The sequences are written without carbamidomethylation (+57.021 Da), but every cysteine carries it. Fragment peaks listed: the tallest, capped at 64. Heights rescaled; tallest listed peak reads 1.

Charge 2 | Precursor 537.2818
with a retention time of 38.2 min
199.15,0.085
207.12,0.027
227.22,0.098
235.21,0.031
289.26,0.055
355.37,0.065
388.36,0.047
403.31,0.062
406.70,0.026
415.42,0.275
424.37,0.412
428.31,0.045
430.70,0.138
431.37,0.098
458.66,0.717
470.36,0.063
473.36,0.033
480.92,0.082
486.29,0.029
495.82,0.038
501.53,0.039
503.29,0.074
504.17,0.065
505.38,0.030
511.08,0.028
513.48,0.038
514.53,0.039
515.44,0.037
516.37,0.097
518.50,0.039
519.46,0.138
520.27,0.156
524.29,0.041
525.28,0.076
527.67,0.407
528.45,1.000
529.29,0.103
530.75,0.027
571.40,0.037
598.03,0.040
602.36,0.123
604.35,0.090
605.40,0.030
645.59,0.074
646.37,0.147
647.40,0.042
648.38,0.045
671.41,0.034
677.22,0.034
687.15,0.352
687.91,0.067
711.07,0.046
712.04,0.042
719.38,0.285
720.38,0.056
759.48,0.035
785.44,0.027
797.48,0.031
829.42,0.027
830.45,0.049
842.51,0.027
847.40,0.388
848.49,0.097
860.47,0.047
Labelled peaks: 289.26 = y(2), 388.36 = y(3), 503.29 = y(4), 604.35 = y(5), 719.38 = y(6), 847.40 = y(7), 424.37 = y(7)(2+), 480.92 = y(8)(2+), 227.22 = b(2), 355.37 = b(3), 470.36 = b(4), 571.40 = b(5), 785.44 = b(7), 486.29 = y(4)-NH3, 829.42 = y(7)-H2O, 830.45 = y(7)-NH3, 415.42 = y(7)-H2O(2+), 199.15 = a(2), 528.45 = parent-H2O(2+), 605.40 = y(5) M+1, 720.38 = y(6) M+1, 848.49 = y(7) M+1
Candidate sequences: {"LLQDTDVNR": "99%"}
Monoisotopic mass: 1072.5513 Da
Share of listed intensity explained: 47%
Bonds covered: 7 of 8
Measured neutral mass: 1072.549 Da
Order not fixed by the main ion series: N8-R9

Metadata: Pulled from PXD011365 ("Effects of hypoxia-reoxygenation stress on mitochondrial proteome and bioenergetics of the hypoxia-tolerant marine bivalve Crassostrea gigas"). Derived from Magallana gigas. Conditions of this sample: material: gill mitochondria; extract: phosphoprotein-enriched mitochondrial proteins. Digest: trypsin. How were the ions fragmented? By CID. Fragment masses are of low resolution, good to about 0.5 m/z.